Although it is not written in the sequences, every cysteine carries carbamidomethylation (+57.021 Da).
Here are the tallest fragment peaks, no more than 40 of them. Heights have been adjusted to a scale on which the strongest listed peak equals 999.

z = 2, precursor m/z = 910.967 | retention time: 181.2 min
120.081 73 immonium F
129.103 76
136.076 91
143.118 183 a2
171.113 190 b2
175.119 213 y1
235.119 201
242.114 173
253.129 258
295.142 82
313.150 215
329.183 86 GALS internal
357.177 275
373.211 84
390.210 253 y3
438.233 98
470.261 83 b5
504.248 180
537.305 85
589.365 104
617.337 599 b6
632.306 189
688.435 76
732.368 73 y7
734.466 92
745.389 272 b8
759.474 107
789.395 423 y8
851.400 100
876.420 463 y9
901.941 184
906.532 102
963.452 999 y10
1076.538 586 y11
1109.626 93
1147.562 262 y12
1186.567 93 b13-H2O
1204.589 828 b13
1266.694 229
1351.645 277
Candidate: GLIDAFGALSSGN(deam)GAVSQR
Certainty: almost certain
Modifications: deamidation on N13; Elemental formula: C77H125N23O28; Monoisotopic mass: 1819.9064 Da; Backbone bonds with an ion: 12 of 18; Residues the ladder does not order: G1-L2, I3-A5, G14-V16, S17-Q18

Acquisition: Organism(s): Homo sapiens. Sample details: material: colorectal tissue, microdissected cells (FFPE); clinical group: normal mucosa. MS/MS fragmentation: HCD.